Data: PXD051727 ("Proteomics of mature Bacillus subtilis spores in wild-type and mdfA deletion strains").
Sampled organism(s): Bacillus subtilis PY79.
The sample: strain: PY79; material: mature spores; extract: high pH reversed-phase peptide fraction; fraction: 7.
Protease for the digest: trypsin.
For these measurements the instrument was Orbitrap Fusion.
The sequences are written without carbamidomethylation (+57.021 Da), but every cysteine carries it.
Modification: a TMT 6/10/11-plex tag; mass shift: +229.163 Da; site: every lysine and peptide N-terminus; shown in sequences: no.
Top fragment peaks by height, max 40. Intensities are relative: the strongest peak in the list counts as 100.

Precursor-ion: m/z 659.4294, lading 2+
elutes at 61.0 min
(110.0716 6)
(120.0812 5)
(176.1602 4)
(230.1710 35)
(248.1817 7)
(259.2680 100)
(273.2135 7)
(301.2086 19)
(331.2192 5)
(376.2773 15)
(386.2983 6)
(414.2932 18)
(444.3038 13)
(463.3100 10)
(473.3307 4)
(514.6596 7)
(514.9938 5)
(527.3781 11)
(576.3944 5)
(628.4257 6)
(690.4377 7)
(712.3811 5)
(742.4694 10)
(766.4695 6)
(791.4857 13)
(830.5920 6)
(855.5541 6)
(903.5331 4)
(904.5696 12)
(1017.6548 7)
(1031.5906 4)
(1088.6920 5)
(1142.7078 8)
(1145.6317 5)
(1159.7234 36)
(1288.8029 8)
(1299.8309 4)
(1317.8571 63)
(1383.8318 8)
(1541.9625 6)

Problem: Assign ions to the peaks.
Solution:
m/z 376.2773: y1 +K
m/z 463.3100: y2 +S
m/z 576.3944: y3 +L
m/z 690.4377: y4 +N
m/z 791.4857: y5 +T
m/z 904.5696: y6 +L
m/z 1017.6548: y7 +I
m/z 301.2086: b1 +A
m/z 414.2932: b2 +I
m/z 527.3781: b3 +L
m/z 628.4257: b4 +T
m/z 742.4694: b5 +N
m/z 855.5541: b6 +L
m/z 273.2135: a1
m/z 386.2983: a2
m/z 1317.8571: p
m/z 230.1710: tag ion

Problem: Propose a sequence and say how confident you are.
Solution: AILTNLSK (99%)

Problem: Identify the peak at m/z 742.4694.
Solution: m/z 742.4694 is labelled b5, which refers to the first 5 residues (AILTN), charge 1+.

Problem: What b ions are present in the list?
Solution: b1, b2, b3, b4, b5 and b6.

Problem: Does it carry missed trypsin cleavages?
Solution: Count: 0.

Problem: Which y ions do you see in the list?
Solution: y1, y2, y3, y4, y5, y6 and y7.